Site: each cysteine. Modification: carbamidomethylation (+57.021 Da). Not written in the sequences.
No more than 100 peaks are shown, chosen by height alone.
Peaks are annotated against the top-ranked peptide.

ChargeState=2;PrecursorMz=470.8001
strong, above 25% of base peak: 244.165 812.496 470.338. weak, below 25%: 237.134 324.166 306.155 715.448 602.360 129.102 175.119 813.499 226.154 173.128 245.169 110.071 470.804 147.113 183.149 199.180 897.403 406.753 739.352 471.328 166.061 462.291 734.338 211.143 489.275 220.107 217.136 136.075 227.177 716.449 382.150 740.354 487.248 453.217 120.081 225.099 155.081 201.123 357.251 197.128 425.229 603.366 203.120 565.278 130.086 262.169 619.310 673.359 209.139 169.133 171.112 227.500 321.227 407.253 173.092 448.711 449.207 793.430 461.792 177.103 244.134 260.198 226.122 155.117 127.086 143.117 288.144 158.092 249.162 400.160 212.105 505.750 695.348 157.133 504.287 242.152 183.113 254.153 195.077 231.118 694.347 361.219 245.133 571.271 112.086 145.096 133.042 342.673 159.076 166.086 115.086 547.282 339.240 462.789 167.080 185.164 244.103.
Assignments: 175.119 y1 +R, 361.219 y3 +VS, 489.275 y4 +Q, 602.360 y5 +L, 715.448 y6 +L, 812.496 y7 +P, 406.753 y7^2+, 226.154 b2 +KP, 339.240 b3 +L, 158.092 y1-NH3, 321.227 b3-H2O, 461.792 precursor-H2O^2+, 462.291 precursor-NH3^2+, 112.086 immonium R-NH3, 407.253 y7^2+ M+1, 462.789 precursor-NH3^2+ M+1, 603.366 y5 M+1, 716.449 y6 M+1, 813.499 y7 M+1
Possible peptides:
#1 KPLLQVSR [99%]
Calculated monoisotopic mass: 939.5866 Da
Matched intensity: 24%
Bond coverage: 6 of 7
Source protein: Myosin-9 (MYH9, F1MQ37)
Protein positions: 835-842
Order not shown by the fragments: V6-S7

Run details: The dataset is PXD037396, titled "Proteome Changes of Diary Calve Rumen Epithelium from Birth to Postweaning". The sample comes from Bos taurus. Experimental condition: strain: Holstein; material: rumen epithelium. The proteins had been digested by trypsin. For these measurements the instrument was Q Exactive HF and fragmentation was done by HCD.